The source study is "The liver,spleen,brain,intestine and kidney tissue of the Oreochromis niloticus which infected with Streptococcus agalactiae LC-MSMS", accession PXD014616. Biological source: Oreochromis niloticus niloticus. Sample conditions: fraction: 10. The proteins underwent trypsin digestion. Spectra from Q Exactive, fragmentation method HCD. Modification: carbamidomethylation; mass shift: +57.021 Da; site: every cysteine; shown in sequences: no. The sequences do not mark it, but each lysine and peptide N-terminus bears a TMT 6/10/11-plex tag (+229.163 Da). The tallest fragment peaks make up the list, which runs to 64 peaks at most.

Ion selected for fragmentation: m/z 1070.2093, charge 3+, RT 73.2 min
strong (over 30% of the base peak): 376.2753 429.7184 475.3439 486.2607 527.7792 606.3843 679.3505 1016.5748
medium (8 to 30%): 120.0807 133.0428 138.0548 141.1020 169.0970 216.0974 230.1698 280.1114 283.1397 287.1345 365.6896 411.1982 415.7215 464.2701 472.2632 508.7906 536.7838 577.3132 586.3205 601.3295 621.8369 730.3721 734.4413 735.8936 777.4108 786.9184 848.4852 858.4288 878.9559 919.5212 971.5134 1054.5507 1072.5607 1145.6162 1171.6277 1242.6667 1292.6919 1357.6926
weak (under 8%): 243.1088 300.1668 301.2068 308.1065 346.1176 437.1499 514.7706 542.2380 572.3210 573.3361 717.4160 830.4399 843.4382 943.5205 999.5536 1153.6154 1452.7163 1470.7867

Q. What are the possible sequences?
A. AYHEQLTVADITNACFEPANQMVK
Estimated confidence: 0.99
Also possible: n/a

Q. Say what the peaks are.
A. imm(F) (120.0807), imm(C(cam)) (133.0428), internal PA-CO (141.1020), internal PA (169.0970), internal TN (216.0974), cleaved tag (230.1698), internal NQ (243.1088), internal CF-CO (280.1114), internal PAN (283.1397), internal TNA (287.1345), b1+ (301.2068), internal CF (308.1065), internal NAC (346.1176), b4++ (365.6896), y1+ (376.2753), internal PANQ (411.1982), b5++ (429.7184), internal CFE (437.1499), b2+ (464.2701), y2+ (475.3439), b6++ (486.2607), y7++ (508.7906), b7-H2O++ (527.7792), b7++ (536.7838), internal PANQM (542.2380), a3+ (573.3361), b8-H2O++ (577.3132), b8++ (586.3205), b3+ (601.3295), y3+ (606.3843), b9++ (621.8369), b10++ (679.3505), y4-NH3+ (717.4160), b4+ (730.3721), y4+ (734.4413), b11++ (735.8936), b12-H2O++ (777.4108), a5+ (830.4399), b13++ (843.4382), y5+ (848.4852), b5+ (858.4288), b14++ (878.9559), y6+ (919.5212), a6+ (943.5205), b6+ (971.5134), y7-NH3+ (999.5536), y7+ (1016.5748), b7-H2O+ (1054.5507), b7+ (1072.5607), y8+ (1145.6162), b8-H2O+ (1153.6154), b8+ (1171.6277), b9+ (1242.6667), y9+ (1292.6919), b10+ (1357.6926), y10+ (1452.7163), b11+ (1470.7867)